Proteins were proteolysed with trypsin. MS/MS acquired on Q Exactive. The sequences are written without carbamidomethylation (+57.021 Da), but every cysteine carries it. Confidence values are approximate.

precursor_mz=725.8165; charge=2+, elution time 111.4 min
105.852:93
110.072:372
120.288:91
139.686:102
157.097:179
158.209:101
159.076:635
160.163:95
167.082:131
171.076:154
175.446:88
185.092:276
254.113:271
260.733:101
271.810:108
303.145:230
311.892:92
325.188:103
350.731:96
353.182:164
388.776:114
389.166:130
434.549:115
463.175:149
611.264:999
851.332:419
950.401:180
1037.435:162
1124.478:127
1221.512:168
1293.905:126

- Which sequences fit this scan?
  TGAPSSVTTADCHF
Probability: 0.99

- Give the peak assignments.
  110.072 = imm H, 157.097 = PS-CO internal, 159.076 = b2, 167.082 = PS-H2O internal, 185.092 = PS internal, 303.145 = y2, 389.166 = TTAD internal, 463.175 = y3, 611.264 = y11^2, 851.332 = y7, 950.401 = y8, 1037.435 = y9, 1221.512 = y11

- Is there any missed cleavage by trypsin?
  No.

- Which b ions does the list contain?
  b2.

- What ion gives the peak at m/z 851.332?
  Assignment for m/z 851.332: y7, i.e. the last 7 residues (TTADCHF), charge 1+.